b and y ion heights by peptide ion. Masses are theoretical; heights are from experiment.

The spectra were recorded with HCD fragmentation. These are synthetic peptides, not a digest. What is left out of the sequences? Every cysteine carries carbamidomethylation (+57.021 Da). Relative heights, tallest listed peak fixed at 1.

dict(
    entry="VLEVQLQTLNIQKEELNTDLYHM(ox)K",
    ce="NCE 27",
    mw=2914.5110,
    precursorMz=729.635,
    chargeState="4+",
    ms2={147.113: (0.030, "y(1)"), 213.160: (1.000, "b(2)"), 294.148: (0.150, "y(2)"), 342.202: (0.690, "b(3)"), 354.181: (0.050, "y(5)++"), 411.694: (0.030, "y(6)++"), 431.207: (0.160, "y(3)"), 441.271: (0.120, "b(4)"), 462.218: (0.050, "y(7)++"), 519.240: (0.090, "y(8)++"), 569.329: (0.100, "b(5)"), 575.782: (0.070, "y(9)++"), 593.298: (0.030, "y(14)+++"), 594.270: (0.170, "y(4)"), 631.312: (0.050, "y(15)+++"), 640.303: (0.020, "y(10)++"), 669.007: (0.030, "y(16)+++"), 682.413: (0.090, "b(6)"), 702.689: (0.120, "y(17)+++"), 707.354: (0.190, "y(5)"), 745.376: (0.150, "y(18)+++"), 768.872: (0.140, "y(12)++"), 783.070: (0.320, "y(19)+++"), 810.472: (0.040, "b(7)"), 822.381: (0.170, "y(6)"), 825.756: (0.320, "y(20)+++"), 832.901: (0.140, "y(13)++"), 858.779: (0.260, "y(21)+++"), 874.797: (0.020, "b(22)+++"), 883.488: (0.020, "b(15)++"), 889.443: (0.140, "y(14)++"), 901.793: (0.370, "y(22)+++"), 911.520: (0.030, "b(8)"), 923.429: (0.180, "y(7)"), 939.488: (0.120, "y(23)+++"), 946.465: (0.370, "y(15)++"), 1003.007: (0.240, "y(16)++"), 1037.472: (0.230, "y(8)"), 1053.530: (0.490, "y(17)++"), 1117.560: (0.350, "y(18)++"), 1150.556: (0.100, "y(9)"), 1174.102: (0.390, "y(19)++"), 1238.131: (0.090, "y(20)++"), 1279.599: (0.040, "y(10)"), 1287.665: (0.020, "y(21)++"), 1408.641: (0.050, "y(11)"), 1536.736: (0.020, "y(12)"), 1777.879: (0.010, "y(14)")}
)

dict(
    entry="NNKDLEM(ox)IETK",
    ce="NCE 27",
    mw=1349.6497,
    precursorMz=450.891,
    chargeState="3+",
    ms2={147.113: (0.400, "y(1)"), 229.093: (0.100, "b(2)"), 245.647: (0.050, "y(4)++"), 248.160: (0.950, "y(2)"), 319.165: (0.310, "y(5)++"), 357.674: (0.110, "b(6)++"), 377.203: (0.540, "y(3)"), 431.192: (0.070, "b(7)++"), 440.228: (0.080, "y(7)++"), 472.215: (0.230, "b(4)"), 490.287: (0.940, "y(4)"), 497.742: (0.050, "y(8)++"), 561.789: (0.490, "y(9)++"), 585.299: (0.350, "b(5)"), 618.811: (0.510, "y(10)++"), 637.323: (1.000, "y(5)"), 714.342: (0.200, "b(6)"), 766.365: (0.240, "y(6)"), 861.377: (0.100, "b(7)"), 879.449: (0.100, "y(7)"), 994.476: (0.160, "y(8)")}
)

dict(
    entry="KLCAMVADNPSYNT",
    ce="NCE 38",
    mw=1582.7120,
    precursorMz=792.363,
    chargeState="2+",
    ms2={120.066: (0.658, "y(1)"), 234.108: (0.579, "y(2)"), 242.186: (0.211, "b(2)"), 402.217: (0.342, "b(3)"), 473.254: (0.184, "b(4)"), 581.257: (0.290, "y(5)"), 604.295: (0.895, "b(5)"), 703.363: (1.000, "b(6)"), 774.400: (0.632, "b(7)"), 889.427: (0.948, "b(8)"), 1003.470: (0.922, "b(9)")}
)

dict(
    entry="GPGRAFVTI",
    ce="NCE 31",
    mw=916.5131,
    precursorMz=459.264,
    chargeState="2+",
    ms2={132.102: (0.450, "y(1)"), 155.081: (0.030, "b(2)"), 233.150: (0.770, "y(2)"), 293.658: (0.060, "b(6)++"), 343.193: (0.030, "b(7)++"), 368.204: (0.120, "b(4)"), 393.716: (0.120, "b(8)++"), 439.241: (0.080, "b(5)"), 586.310: (0.450, "b(6)"), 685.378: (1.000, "b(7)"), 763.446: (0.100, "y(7)"), 786.426: (0.360, "b(8)")}
)

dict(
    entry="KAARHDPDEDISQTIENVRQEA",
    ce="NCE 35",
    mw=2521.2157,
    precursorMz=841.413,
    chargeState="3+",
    ms2={200.139: (0.030, "b(2)"), 271.176: (0.020, "b(3)"), 340.185: (0.100, "b(6)++"), 347.156: (0.010, "y(3)"), 427.278: (0.070, "b(4)"), 446.225: (0.210, "b(8)++"), 503.257: (0.160, "y(4)"), 510.746: (0.130, "b(9)++"), 564.336: (0.050, "b(5)"), 568.260: (1.000, "b(10)++"), 602.326: (0.110, "y(5)"), 624.802: (0.230, "b(11)++"), 668.318: (0.150, "b(12)++"), 679.363: (0.640, "b(6)"), 716.369: (0.240, "y(6)"), 732.347: (0.110, "b(13)++"), 782.871: (0.070, "b(14)++"), 839.413: (0.020, "b(15)++"), 845.411: (0.480, "y(7)"), 891.443: (0.080, "b(8)"), 958.495: (0.270, "y(8)"), 1020.486: (0.020, "b(9)"), 1059.543: (0.290, "y(9)"), 1135.513: (0.220, "b(10)"), 1187.601: (0.100, "y(10)"), 1248.597: (0.040, "b(11)"), 1274.634: (0.210, "y(11)"), 1387.718: (0.020, "y(12)")}
)

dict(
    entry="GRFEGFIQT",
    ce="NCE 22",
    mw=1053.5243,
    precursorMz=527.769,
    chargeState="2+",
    ms2={120.066: (0.200, "y(1)"), 248.124: (0.310, "y(2)"), 347.669: (0.060, "b(6)++"), 361.208: (0.060, "y(3)"), 404.211: (0.320, "b(7)++"), 468.240: (0.300, "b(8)++"), 490.241: (0.060, "b(4)"), 547.262: (0.040, "b(5)"), 694.341: (0.710, "y(6)"), 807.415: (1.000, "b(7)"), 935.473: (0.340, "b(8)")}
)